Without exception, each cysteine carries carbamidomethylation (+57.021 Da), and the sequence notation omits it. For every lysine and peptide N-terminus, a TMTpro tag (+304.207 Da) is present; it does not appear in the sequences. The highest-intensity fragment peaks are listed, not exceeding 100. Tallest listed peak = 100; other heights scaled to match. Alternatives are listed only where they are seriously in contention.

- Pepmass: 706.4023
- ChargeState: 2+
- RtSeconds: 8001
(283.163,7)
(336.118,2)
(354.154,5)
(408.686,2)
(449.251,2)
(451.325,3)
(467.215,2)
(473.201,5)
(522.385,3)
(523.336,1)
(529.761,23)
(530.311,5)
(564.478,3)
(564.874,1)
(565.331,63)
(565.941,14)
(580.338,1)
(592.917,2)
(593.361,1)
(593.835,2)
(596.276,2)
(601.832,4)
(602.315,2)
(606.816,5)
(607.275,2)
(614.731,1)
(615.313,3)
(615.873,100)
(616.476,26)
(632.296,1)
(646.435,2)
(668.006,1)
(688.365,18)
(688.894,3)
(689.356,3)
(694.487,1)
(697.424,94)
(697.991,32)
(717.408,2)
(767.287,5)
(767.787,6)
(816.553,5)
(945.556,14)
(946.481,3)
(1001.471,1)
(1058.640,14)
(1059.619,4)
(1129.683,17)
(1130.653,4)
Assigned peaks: 354.15 y3 +ATY; 596.28 y5 +EI; 945.56 b6; 1058.64 b7 +I; 1129.68 b8 +A; 449.25 y4-H2O
Match: LALDVEIATY (likely)

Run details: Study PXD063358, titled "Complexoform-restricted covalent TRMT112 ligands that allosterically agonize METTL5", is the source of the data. The analysed material came from Homo sapiens. Recorded for this sample: strain: Ramos; material: cells; extract: streptavidin enrichment of probe-labelled proteins (protein-directed ABPP); method: TMT multiplex, MS3, Orbitrap; multiplexed conditions: DMSO or competitors FWG-1A, FWG-1B, FWG-2A, FWG-2B (50 µM, 3 h) followed by alkyne probes FWG-3A, FWG-3B, FWG-4A, FWG-4B (10 µM, 1 h); fraction: 06. Digestion: trypsin. Peptide fragmentation: CID.